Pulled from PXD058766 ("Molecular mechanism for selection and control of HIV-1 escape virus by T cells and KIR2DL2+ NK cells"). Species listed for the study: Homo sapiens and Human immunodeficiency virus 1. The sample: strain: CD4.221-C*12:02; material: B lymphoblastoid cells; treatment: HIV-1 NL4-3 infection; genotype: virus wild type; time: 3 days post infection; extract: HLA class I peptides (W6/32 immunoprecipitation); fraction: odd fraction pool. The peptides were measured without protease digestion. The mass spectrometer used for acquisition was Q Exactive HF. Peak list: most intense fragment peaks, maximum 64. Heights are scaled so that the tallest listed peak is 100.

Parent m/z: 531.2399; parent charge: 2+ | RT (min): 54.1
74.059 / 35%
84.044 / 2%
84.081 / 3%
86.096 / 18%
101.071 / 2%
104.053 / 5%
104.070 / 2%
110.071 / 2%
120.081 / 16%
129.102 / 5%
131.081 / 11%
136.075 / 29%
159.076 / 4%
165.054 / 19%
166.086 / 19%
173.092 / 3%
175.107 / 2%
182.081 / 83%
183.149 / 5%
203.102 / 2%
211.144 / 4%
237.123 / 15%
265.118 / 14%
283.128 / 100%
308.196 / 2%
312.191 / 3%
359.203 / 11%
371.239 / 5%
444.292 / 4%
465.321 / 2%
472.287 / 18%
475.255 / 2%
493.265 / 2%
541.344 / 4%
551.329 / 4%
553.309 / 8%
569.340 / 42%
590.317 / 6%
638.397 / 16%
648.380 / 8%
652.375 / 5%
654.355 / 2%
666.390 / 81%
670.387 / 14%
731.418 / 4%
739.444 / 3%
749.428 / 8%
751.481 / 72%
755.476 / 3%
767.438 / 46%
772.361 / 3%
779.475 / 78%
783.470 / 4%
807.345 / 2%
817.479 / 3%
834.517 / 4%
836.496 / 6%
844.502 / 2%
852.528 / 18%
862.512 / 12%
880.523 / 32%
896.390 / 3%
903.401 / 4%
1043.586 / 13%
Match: SAMDRYTAF
Certainty: 0.90
Chemical formula: C46H68N12O15S; Calculated mass: 1060.4648 Da; Precursor error: +0.4 ppm; Intensity explained: 15%; Source protein: E3 ubiquitin-protein ligase UBR3 (UBR3, Q6ZT12); Residues: 880-888; Measured neutral mass: 1060.465 Da
Annotated peaks:
74.059 / 35% "imm T"
84.044 / 2% "none"
84.081 / 3% "none"
86.096 / 18% "none"
101.071 / 2% "none"
104.053 / 5% "imm M"
104.070 / 2% "none"
110.071 / 2% "none"
120.081 / 16% "imm F"
129.102 / 5% "none"
131.081 / 11% "a2"
136.075 / 29% "imm Y"
159.076 / 4% "b2"
165.054 / 19% "none"
166.086 / 19% "y1"
173.092 / 3% "none"
175.107 / 2% "none"
182.081 / 83% "none"
183.149 / 5% "none"
203.102 / 2% "none"
211.144 / 4% "none"
237.123 / 15% "y2"
265.118 / 14% "none"
283.128 / 100% "none"
308.196 / 2% "none"
312.191 / 3% "none"
359.203 / 11% "none"
371.239 / 5% "none"
444.292 / 4% "none"
465.321 / 2% "none"
472.287 / 18% "none"
475.255 / 2% "none"
493.265 / 2% "none"
541.344 / 4% "none"
551.329 / 4% "none"
553.309 / 8% "none"
569.340 / 42% "none"
590.317 / 6% "none"
638.397 / 16% "none"
648.380 / 8% "none"
652.375 / 5% "none"
654.355 / 2% "none"
666.390 / 81% "none"
670.387 / 14% "none"
731.418 / 4% "none"
739.444 / 3% "none"
749.428 / 8% "none"
751.481 / 72% "none"
755.476 / 3% "none"
767.438 / 46% "none"
772.361 / 3% "y6"
779.475 / 78% "none"
783.470 / 4% "none"
807.345 / 2% "b7-H2O"
817.479 / 3% "none"
834.517 / 4% "none"
836.496 / 6% "none"
844.502 / 2% "none"
852.528 / 18% "none"
862.512 / 12% "none"
880.523 / 32% "none"
896.390 / 3% "b8"
903.401 / 4% "y7"
1043.586 / 13% "none"
Probable co-eluting peptide: TTRLPPITY (2+, m/z 531.30): y1 at 182.081, b2 at 203.102, y2 at 283.128, b3 at 359.203, b4 at 472.287, y4 at 493.265, b5 at 569.340, y5 at 590.317, b6 at 666.390, b7 at 779.475, b8 at 880.523